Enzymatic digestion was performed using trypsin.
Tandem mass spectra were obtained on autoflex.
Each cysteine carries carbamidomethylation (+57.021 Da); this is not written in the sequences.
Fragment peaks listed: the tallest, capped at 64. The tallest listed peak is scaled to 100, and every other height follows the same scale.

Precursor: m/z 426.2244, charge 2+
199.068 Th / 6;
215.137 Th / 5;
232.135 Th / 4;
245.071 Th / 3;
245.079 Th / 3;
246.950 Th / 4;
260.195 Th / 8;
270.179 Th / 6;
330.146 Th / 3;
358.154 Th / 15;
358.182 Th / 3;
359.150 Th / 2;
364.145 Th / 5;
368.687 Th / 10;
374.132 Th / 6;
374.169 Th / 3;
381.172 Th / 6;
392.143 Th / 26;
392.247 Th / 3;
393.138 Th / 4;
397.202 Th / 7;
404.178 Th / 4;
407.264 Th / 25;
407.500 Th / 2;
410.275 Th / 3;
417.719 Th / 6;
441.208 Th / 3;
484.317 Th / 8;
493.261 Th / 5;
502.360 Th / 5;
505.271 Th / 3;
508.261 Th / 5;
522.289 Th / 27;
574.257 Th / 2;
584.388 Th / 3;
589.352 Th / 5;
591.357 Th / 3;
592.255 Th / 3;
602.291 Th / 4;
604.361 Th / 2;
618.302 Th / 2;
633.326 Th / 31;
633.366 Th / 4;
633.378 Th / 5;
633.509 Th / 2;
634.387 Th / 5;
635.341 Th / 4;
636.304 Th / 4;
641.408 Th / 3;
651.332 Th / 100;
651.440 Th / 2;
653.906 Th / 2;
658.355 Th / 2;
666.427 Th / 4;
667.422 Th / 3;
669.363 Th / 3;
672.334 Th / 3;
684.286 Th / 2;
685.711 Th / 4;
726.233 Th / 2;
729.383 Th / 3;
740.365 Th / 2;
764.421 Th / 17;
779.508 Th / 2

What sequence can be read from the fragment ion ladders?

Precursor m/z 426.2244 at 2+ works out to 850.434 Da neutral mass.

From the C-terminus, the y series, with water plus one proton (19.018) as its origin:
y2 260.195: +241.177 = possibly K + L/I
y3 407.264: +147.069 = F
y4 522.289: +115.025 = D
y5 651.332: +129.043 = E
y6 764.421: +113.089 = L/I
MH+ - last y ion: 87.02 = S

Partial sequence: SLEDF[241.177 Da]. L = Leu or Ile.

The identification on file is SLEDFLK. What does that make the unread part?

241.177 Da is LK, whose residues add up to 241.179.
Whole peptide: calculated 850.444 Da, measured 850.434.

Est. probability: 98%
Peak assignments:
651.332,y5
633.326,y5-H2O
522.289,y4
392.143,internal EDF
407.264,y3
764.421,y6
260.195,y2
417.719,p-NH3++
374.132,internal EDF-H2O
592.255,b5